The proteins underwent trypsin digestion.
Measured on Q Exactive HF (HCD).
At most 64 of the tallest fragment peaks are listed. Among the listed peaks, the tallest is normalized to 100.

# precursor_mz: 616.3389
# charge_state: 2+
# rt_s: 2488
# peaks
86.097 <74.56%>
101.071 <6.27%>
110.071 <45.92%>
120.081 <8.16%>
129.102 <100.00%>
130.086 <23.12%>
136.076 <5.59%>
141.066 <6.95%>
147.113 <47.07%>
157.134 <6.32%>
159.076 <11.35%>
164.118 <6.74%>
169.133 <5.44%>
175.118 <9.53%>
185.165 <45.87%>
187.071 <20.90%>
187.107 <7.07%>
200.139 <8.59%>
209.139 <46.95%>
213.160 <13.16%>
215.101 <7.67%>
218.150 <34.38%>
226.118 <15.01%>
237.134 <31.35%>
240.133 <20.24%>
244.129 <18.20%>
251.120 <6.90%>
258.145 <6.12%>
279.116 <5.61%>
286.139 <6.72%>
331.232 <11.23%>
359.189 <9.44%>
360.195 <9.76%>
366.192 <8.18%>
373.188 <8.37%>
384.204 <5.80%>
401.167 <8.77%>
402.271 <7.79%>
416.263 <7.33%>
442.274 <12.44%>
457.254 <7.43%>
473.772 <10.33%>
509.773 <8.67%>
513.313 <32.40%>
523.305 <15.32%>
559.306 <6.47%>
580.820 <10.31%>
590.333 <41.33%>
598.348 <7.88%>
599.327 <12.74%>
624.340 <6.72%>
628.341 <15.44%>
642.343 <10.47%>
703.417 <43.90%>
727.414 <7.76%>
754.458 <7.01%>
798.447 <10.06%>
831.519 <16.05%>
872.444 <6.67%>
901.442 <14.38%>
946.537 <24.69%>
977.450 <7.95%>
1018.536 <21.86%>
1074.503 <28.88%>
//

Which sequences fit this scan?
ADVDKLGMALAK - secure, 99%

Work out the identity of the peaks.
86.097 imm(L/I); 129.102 y1-H2O; 130.086 y1-NH3; 147.113 y1; 159.076 a2; 187.071 b2; 187.107 int DV-CO; 200.139 y2-H2O; 215.101 int DV; 218.150 y2; 244.129 int DK; 258.145 a3; 286.139 b3; 331.232 y3; 373.188 int LGMA; 401.167 b4; 402.271 y4; 416.263 y8 2+; 473.772 y9 2+; 523.305 y10 2+; 580.820 y11 2+; 590.333 y6; 624.340 b6-H2O; 642.343 b6; 703.417 y7; 831.519 y8; 901.442 b9; 946.537 y9